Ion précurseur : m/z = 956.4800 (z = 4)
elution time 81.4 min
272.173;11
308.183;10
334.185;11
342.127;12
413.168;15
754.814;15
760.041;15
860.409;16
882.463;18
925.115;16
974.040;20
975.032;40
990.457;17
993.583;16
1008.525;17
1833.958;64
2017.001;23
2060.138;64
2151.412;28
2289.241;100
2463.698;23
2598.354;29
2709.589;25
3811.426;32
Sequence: IWC(+57.02)AGAGTAADTEMVTQLIASNLELHALSQNRQPR [0.60]
Peak identities: y20 at 2289.241, y16 at 1833.958, y18 at 2060.138, y17^2 at 974.040, y2 at 272.173

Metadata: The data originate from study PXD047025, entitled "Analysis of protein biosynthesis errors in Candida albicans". The specimen is from Candida albicans. Glass-bead lysis, then 12% SDS-PAGE with 8 gel fractions per lane and in-gel tryptic digestion. C18 nanoLC with a 92 min gradient on a Q Exactive, DDA top-10 HCD. Reinjections used exclusion lists of the most abundant peptides. The proteins were cleaved with trypsin. Measurements were performed with Q Exactive as the instrument.